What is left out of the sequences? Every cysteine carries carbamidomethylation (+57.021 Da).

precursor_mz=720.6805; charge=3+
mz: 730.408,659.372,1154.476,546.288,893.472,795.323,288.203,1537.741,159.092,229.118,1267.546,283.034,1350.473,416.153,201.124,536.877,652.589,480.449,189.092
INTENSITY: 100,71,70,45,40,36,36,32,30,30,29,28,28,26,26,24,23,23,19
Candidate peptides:
1. GAGDEDHIMLDIYAIEELR (high, 90%)
Formula: C93H146N24O33S
Calculated mass: 2159.0205 Da
Matched intensity: 63%
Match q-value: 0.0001
Protein match: Alanine--tRNA ligase (AARS, A0A671VHR4)
Protein positions: 464-482
Measured neutral mass: 2159.020 Da
Residues whose order the peaks leave open: G1-I8, M9-D11, L18-R19
Explained peaks: 201.124: int(LD-CO); 229.118: int(LD); 288.203: y2; 546.288: y4; 659.372: y5; 730.408: y6; 795.323: b8; 893.472: y7; 1154.476: b11

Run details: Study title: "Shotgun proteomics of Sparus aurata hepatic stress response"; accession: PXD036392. The analysed material came from Sparus aurata. Proteins were subjected to digestion with trypsin. Measured on Q Exactive.